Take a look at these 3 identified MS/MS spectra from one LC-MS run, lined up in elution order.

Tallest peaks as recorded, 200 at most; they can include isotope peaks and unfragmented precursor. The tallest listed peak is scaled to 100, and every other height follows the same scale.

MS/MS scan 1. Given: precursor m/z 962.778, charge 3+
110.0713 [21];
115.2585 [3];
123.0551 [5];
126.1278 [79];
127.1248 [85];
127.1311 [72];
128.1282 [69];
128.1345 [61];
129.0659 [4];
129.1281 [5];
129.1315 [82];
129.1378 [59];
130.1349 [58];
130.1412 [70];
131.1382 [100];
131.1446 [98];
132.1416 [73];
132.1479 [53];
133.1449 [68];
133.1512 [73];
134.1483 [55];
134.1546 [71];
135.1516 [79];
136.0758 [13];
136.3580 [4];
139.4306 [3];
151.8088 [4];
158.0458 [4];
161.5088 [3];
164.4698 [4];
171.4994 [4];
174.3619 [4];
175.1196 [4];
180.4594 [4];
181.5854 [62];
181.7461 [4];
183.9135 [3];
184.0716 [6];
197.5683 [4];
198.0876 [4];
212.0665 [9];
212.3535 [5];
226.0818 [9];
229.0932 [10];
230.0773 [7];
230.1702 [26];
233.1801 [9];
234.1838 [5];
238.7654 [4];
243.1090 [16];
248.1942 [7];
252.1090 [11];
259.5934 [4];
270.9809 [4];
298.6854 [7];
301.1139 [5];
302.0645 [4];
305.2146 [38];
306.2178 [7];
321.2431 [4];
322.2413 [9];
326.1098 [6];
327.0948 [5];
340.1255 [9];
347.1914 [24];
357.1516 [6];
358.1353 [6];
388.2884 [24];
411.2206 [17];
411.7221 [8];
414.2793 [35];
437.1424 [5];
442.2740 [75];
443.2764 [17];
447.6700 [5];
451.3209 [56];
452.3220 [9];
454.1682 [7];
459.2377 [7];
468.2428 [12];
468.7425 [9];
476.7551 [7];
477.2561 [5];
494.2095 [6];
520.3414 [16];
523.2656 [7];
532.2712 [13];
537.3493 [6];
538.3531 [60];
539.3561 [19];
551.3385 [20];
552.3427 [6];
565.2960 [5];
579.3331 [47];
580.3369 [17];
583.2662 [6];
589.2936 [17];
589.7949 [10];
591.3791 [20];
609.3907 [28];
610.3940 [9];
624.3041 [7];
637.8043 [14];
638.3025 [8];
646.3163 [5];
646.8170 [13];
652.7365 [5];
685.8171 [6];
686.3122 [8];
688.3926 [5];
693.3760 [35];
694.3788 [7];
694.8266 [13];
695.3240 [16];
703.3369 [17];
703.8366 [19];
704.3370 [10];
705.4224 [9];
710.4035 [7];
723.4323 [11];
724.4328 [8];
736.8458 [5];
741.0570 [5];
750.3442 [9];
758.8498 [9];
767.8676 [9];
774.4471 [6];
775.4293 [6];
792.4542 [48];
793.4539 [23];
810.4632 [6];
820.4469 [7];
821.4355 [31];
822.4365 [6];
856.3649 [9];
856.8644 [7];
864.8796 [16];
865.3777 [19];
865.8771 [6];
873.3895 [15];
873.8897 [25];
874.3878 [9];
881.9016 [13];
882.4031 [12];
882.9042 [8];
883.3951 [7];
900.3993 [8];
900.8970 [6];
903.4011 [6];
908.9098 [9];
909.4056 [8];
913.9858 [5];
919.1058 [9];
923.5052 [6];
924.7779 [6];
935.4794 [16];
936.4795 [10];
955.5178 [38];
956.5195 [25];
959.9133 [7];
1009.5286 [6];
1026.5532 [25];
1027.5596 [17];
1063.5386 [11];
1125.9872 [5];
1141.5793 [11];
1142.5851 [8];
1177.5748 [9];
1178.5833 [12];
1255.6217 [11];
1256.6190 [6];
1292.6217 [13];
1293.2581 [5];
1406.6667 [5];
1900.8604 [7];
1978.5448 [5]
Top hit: [+304.2071]-HHNQNQNNNQNDAYS[+79.9663]NASK[+304.2071]
Match confidence: confident
Not ruled out: none found
Peaks accounted for:
131.1382,reporter ion
131.1446,reporter ion
127.1248,reporter ion
129.1315,reporter ion
135.1516,reporter ion
126.1278,reporter ion
442.2740,b1
133.1512,reporter ion
132.1416,reporter ion
127.1311,reporter ion
134.1546,reporter ion
130.1412,reporter ion
128.1282,reporter ion
133.1449,reporter ion
128.1345,reporter ion
538.3531,y2
129.1378,reporter ion
130.1349,reporter ion
451.3209,y1
134.1483,reporter ion
132.1479,reporter ion
792.4542,y5-H3PO4
579.3331,b2
955.5178,y6-H3PO4
305.2146,cleaved tag
414.2793,a1
693.3760,b3
821.4355,b4
609.3907,y3
956.5195,y6-H3PO4 isotope
1026.5532,y7-H3PO4
347.1914,b3^2
793.4539,y5-H3PO4 isotope
110.0713,Imm-H
591.3791,y3-H2O
551.3385,a2
703.8366,b9^2 isotope
539.3561,y2 isotope
1027.5596,y7-H3PO4 isotope
411.2206,b4^2
580.3369,b2 isotope
703.3369,b9^2
443.2764,b1 isotope
589.2936,b7^2
520.3414,y2-H2O
243.1090,int NQ
935.4794,b5
695.3240,b9-NH3^2 isotope
637.8043,b8-NH3^2
694.8266,b9-NH3^2
136.0758,Imm-Y
881.9016,b12^2
532.2712,b6^2
468.2428,b5^2
1178.5833,b7 isotope
882.4031,b12^2 isotope
723.4323,y4
1141.5793,y8-H3PO4
252.1090,int HN
1063.5386,b6
1255.6217,y9-H3PO4
936.4795,b5 isotope
589.7949,b7^2 isotope
704.3370,b9^2 2nd isotope
229.0932,int NN
908.9098,b13-NH3^2
610.3940,y3 isotope
1177.5748,b7
758.8498,b10-NH3^2
452.3220,y1 isotope
705.4224,y4-H2O
468.7425,b5^2 isotope
638.3025,b8-NH3^2 isotope
882.9042,b12^2 2nd isotope
1142.5851,y8-H3PO4 isotope
909.4056,b13-NH3^2 isotope
411.7221,b4^2 isotope
724.4328,y4 isotope
523.2656,b6-H2O^2
230.0773,int ND
306.2178,cleaved tag isotope
694.3788,b3 isotope
459.2377,b5-H2O^2
552.3427,a2 isotope
822.4365,b4 isotope
357.1516,int NQN
494.2095,int HNQN
1256.6190,y9-H3PO4 isotope
358.1353,int QND
903.4011,y13-H2O^2
129.1281,reporter ion
301.1139,int NDA
646.3163,b8^2

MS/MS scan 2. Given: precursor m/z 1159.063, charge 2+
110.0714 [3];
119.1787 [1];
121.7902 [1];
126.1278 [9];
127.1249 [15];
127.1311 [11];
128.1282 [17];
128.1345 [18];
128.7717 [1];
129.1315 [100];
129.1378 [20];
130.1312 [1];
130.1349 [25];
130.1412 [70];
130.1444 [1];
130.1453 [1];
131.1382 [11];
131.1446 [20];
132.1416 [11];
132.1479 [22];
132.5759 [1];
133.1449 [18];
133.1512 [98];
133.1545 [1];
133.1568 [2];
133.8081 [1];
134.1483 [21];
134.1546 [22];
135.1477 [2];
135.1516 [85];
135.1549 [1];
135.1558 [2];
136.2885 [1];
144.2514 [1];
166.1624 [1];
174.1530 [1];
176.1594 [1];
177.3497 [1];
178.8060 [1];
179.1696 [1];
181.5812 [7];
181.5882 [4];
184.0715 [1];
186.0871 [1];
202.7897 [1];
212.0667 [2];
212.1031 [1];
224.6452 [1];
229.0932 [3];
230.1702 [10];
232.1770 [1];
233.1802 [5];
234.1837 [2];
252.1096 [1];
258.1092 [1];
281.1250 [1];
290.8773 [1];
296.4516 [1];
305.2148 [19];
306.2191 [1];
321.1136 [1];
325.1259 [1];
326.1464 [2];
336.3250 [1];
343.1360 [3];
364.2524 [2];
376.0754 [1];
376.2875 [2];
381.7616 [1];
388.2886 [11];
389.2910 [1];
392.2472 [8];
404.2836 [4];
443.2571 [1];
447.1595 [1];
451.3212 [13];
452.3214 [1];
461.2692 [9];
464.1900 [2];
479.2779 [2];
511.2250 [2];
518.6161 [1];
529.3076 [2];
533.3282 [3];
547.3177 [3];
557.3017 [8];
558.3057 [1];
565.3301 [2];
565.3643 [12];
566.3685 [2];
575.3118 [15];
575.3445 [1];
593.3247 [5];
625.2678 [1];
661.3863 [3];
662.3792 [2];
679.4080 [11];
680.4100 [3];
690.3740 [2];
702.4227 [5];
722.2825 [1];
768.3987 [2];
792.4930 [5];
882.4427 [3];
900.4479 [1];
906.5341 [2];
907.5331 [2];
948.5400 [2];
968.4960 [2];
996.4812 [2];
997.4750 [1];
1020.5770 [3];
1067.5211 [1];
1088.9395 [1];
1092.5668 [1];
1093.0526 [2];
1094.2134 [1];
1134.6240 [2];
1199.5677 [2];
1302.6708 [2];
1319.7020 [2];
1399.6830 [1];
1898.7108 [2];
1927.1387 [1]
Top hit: [+304.2071]-SS[+79.9663]NPNNNANNNLNNK[+304.2071]
Match confidence: fairly confident
Not ruled out: none found
Peaks accounted for:
129.1315,reporter ion
133.1512,reporter ion
135.1516,reporter ion
130.1412,reporter ion
130.1349,reporter ion
132.1479,reporter ion
134.1546,reporter ion
134.1483,reporter ion
129.1378,reporter ion
131.1446,reporter ion
305.2148,cleaved tag
133.1449,reporter ion
128.1345,reporter ion
128.1282,reporter ion
127.1249,reporter ion
575.3118,b3-H3PO4
451.3212,y1
565.3643,y2
132.1416,reporter ion
127.1311,reporter ion
131.1382,reporter ion
679.4080,y3
126.1278,reporter ion
461.2692,b2-H3PO4
392.2472,b1
792.4930,y4
680.4100,y3 isotope
343.1360,int NNN
1020.5770,y6
566.3685,y2 isotope
511.2250,int PNNNA
1134.6240,y7
135.1477,reporter ion
326.1464,int NPN
907.5331,y5 isotope
1302.6708,y9-NH3
364.2524,a1
906.5341,y5
1199.5677,b9-H3PO4
1319.7020,y9
135.1558,reporter ion
133.1568,reporter ion
662.3792,y3-NH3
625.2678,int PNNNAN
900.4479,b6-H3PO4
452.3214,y1 isotope
306.2191,cleaved tag isotope
135.1549,reporter ion
130.1312,reporter ion
130.1453,reporter ion
133.1545,reporter ion
130.1444,reporter ion

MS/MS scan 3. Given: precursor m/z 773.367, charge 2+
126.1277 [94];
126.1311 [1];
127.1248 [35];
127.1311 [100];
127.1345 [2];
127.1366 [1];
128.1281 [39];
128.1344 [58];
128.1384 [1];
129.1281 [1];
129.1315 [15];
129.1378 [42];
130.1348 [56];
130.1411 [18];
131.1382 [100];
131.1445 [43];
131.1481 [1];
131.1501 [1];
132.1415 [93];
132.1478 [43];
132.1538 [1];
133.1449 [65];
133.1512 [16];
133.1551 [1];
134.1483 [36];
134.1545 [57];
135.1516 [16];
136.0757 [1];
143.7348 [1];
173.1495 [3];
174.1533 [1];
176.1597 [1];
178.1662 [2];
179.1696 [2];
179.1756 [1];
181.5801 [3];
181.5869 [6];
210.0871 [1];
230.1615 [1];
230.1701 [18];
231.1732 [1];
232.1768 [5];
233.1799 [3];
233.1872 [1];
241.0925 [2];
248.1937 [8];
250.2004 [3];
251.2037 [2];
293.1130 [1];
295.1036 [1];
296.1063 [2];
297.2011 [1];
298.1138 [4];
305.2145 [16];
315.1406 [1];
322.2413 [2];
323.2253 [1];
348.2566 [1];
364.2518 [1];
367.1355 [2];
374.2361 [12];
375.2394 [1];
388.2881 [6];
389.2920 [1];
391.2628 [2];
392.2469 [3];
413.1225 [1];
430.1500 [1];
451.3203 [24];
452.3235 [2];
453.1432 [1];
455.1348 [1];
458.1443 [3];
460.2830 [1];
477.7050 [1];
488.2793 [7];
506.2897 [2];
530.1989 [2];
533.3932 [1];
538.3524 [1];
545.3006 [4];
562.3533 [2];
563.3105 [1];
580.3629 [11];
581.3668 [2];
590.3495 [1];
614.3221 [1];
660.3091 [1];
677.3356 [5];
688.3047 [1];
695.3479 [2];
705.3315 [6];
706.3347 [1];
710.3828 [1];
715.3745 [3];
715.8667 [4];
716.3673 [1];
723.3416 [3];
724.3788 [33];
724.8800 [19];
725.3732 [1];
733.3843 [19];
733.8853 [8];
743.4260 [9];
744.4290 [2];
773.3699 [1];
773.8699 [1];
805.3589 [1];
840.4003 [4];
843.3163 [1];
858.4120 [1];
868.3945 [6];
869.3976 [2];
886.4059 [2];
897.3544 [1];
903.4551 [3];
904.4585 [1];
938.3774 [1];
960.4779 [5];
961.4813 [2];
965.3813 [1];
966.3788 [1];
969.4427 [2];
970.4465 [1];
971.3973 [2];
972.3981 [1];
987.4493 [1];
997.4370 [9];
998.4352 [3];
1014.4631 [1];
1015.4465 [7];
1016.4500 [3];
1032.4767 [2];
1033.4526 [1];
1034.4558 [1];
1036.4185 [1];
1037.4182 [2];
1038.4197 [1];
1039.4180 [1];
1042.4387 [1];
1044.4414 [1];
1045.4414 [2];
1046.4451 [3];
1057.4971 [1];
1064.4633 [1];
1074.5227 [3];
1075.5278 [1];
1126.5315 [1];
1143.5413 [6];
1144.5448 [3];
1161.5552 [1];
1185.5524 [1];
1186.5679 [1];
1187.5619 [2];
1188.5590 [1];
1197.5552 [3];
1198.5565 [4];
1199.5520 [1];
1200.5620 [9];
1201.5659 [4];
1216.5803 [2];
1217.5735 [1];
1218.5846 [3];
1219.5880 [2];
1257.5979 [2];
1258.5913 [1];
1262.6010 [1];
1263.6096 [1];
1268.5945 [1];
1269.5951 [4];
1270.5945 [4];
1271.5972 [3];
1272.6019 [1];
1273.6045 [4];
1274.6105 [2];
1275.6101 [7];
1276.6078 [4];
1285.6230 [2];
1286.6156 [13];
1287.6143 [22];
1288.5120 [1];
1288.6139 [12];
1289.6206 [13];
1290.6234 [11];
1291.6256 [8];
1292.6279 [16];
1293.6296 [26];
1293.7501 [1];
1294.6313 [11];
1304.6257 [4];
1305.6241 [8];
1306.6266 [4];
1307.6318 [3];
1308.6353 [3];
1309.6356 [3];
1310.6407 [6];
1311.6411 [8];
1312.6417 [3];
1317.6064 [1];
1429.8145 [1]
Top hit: [+304.2071]-S[+79.9663]NGC[+57.0215]YEK[+304.2071]
Match confidence: confident
Not ruled out: none found
Peaks accounted for:
131.1382,reporter ion
127.1311,reporter ion
126.1277,reporter ion
132.1415,reporter ion
133.1449,reporter ion
128.1344,reporter ion
134.1545,reporter ion
130.1348,reporter ion
131.1445,reporter ion
132.1478,reporter ion
129.1378,reporter ion
128.1281,reporter ion
134.1483,reporter ion
127.1248,reporter ion
724.3788,precursor-H3PO4^2
451.3203,y1
724.8800,precursor-H3PO4^2 isotope
130.1411,reporter ion
133.1512,reporter ion
305.2145,cleaved tag
135.1516,reporter ion
129.1315,reporter ion
580.3629,y2
743.4260,y3
997.4370,b6-H3PO4
488.2793,b2-H3PO4
705.3315,b4-H3PO4
868.3945,b5-H3PO4
960.4779,y5
545.3006,b3-H3PO4
998.4352,b6-H3PO4 isotope
903.4551,y4
1074.5227,y6
869.3976,b5-H3PO4 isotope
961.4813,y5 isotope
562.3533,y2-H2O
744.4290,y3 isotope
127.1345,reporter ion
452.3235,y1 isotope
581.3668,y2 isotope
126.1311,reporter ion
904.4585,y4 isotope
127.1366,reporter ion
773.8699,precursor^2 isotope
966.3788,b5
136.0757,Imm-Y
128.1384,reporter ion
1057.4971,y6-NH3
132.1538,reporter ion
133.1551,reporter ion
773.3699,precursor^2
1075.5278,y6 isotope
706.3347,b4-H3PO4 isotope
131.1481,reporter ion
129.1281,reporter ion
453.1432,int C[+57.0215]YE
131.1501,reporter ion
938.3774,a5

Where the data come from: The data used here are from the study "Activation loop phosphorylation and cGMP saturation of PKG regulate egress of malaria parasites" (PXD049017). Organism of origin: Plasmodium falciparum 3D7. The study examines how stimulation loop phosphorylation (T695) and cGMP binding regulate the Plasmodium falciparum cGMP-dependent protein kinase PKG during egress. Schizonts from a PKG-GFP control line and rapamycin-treated T695A and T695E mutant lines were synchronised with compound 2, released for 15 minutes, and profiled by TMTpro 18-plex phosphoproteomics. All conditions are mixed in each run. Digestion: trypsin. Peptides were fragmented with HCD and the spectra were recorded on Orbitrap Eclipse.